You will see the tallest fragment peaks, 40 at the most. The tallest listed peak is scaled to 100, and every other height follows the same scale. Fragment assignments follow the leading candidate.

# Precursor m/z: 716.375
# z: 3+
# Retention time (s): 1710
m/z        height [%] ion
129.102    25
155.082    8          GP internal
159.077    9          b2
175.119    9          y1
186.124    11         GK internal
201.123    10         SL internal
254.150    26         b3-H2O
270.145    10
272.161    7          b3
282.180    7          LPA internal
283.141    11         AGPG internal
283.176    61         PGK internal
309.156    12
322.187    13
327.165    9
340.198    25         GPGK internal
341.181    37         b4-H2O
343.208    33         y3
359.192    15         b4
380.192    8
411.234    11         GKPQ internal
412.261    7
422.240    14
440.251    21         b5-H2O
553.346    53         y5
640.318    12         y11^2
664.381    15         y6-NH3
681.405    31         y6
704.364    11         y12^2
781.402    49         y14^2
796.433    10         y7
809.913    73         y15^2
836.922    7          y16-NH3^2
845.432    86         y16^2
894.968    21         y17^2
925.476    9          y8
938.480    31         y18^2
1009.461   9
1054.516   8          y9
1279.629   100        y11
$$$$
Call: ASLSVAGPGKPQEEDQPLPAR - 99%
PTMs: none
Formula: C92H151N27O32
Share of listed intensity explained: 88%
Observed mass: 2146.103 Da
Residues the ladder does not order: A1-S2, P8-G9, P11-Q12, P17-L18, P19-A20

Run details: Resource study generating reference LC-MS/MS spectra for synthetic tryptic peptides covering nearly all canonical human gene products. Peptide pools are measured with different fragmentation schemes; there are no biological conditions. Conditions of this sample: run type: standard. Fragmentation was done with HCD. The peptides are synthetic standards.